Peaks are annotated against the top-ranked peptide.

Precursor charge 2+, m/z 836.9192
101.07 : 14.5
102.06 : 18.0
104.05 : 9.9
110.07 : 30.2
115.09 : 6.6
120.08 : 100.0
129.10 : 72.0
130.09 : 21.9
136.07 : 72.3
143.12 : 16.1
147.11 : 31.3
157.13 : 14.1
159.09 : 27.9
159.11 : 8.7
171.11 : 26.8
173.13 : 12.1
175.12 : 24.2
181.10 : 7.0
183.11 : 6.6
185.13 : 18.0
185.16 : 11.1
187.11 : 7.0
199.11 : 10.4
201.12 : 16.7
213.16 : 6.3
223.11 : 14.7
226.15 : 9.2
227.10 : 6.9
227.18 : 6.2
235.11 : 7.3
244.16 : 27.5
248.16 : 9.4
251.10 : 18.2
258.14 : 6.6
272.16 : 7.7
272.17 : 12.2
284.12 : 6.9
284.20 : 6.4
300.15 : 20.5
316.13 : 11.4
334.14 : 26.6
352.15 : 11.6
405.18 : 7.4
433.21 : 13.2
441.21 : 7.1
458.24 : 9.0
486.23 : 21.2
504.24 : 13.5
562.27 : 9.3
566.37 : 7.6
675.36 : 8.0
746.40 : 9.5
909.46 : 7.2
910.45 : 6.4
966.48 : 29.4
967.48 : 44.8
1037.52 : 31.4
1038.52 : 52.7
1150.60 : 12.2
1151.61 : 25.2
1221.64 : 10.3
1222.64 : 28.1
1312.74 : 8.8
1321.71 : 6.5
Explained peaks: -
Peptide candidates: unassigned
Observed mass: 1671.824 Da

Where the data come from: Species listed for the study: Homo sapiens and Mycobacterium tuberculosis H37Rv. Proof-of-concept study testing whether pulmonary tuberculosis can be diagnosed from exhaled breath condensate (EBC) by detecting Mycobacterium tuberculosis lipids, lipoarabinomannan and proteins. Label-free proteomics compared individual EBCs from smear-positive adult TB patients and culture- or smear-positive children with healthy adults, healthy children and adults with bacterial pneumonia, and followed some children during anti-TB treatment. Experimental condition: material: exhaled breath condensate; extract: total protein, trypsin digest. Protease: trypsin. MS/MS acquired on Q Exactive HF-X.